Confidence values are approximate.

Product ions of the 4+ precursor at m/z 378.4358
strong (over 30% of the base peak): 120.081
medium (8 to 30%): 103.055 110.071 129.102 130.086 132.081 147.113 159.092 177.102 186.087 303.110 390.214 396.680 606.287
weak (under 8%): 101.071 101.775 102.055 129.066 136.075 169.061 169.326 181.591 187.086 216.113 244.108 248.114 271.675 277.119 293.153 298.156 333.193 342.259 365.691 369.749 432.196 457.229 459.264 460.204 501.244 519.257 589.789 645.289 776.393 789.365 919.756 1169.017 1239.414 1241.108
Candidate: FGQGAHHGLSEGWK, very high
Share of listed intensity explained: 72%; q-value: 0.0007; Taxon: Homo sapiens; Measured neutral mass: 1509.714 Da
Assignments: 101.071 imm Q, 102.055 imm E, 110.071 imm H, 120.081 imm F, 129.066 internal-GA, 129.102 y1-H2O, 130.086 y1-NH3, 147.113 y1, 159.092 imm W, 177.102 a2, 186.087 internal-GQ, 187.086 b2-H2O, 216.113 internal-GW-CO, 244.108 internal-GW, 333.193 y2, 390.214 y3, 396.680 b8++, 457.229 y8++, 501.244 y4-H2O, 519.257 y4, 589.789 y11++, 606.287 y5, 776.393 y7

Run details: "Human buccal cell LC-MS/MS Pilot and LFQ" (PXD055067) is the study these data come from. Source organism: Homo sapiens. Sample conditions: material: buccal epithelial cells; clinical group: schizophrenia. Proteolysis: trypsin. The spectra come from Q Exactive HF-X, and fragmentation was by HCD.